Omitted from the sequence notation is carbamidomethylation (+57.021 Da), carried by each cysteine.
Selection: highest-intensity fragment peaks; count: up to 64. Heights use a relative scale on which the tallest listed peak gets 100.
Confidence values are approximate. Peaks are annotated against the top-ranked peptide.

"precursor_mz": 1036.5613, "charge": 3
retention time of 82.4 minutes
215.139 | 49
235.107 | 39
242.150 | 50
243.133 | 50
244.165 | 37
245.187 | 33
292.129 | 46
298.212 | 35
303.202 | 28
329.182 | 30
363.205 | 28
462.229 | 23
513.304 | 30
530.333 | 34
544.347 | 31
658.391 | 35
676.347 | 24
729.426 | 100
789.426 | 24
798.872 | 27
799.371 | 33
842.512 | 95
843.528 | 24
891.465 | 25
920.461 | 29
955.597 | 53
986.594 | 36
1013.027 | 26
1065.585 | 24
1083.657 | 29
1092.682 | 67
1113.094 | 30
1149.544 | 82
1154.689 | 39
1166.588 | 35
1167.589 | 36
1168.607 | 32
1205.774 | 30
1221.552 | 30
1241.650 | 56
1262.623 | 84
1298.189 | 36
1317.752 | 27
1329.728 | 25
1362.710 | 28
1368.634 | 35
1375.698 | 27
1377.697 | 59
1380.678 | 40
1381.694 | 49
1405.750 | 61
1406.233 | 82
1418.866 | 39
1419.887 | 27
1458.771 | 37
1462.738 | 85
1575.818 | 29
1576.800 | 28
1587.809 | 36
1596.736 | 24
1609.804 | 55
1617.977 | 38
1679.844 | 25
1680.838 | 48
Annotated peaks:
- 298.212: b3
- 329.182: internal-ISQ
- 513.304: b5
- 530.333: y5
- 658.391: y6
- 729.426: y7
- 842.512: y8
- 955.597: y9
- 1013.027: b18(2+)
- 1065.585: b10-H2O
- 1083.657: y10
- 1113.094: y20(2+)
- 1154.689: y11
- 1168.607: y21-NH3(2+)
- 1298.189: y23(2+)
- 1317.752: y12
- 1405.750: y25(2+)
- 1575.818: y14
Assignment: ALISQLEQSIASYKEEYAQLIAQAQAIK
Confidence: fairly confident, 90%
Mods: none
Chemical formula: C139H227N35O45
Theoretical neutral mass: 3106.6550 Da
Precursor mass error: +2.3 ppm
Cleavages seen: 12 of 27
From protein: Dynein heavy chain, cytoplasmic (PSYICH_LOCUS14417, A0A9P0D5D5)
Residues: 3426-3453
Residues whose order the peaks leave open: A1-I3, S4-Q5, L6-Q8, S9-K14, A24-K28

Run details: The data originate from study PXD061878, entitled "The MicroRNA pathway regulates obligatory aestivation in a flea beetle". The specimen is from Psylliodes chrysocephalus. Recorded for this sample: material: whole body, adult females (pool of 4). The sample was digested using trypsin. Fragmentation by HCD; spectra measured on Q Exactive.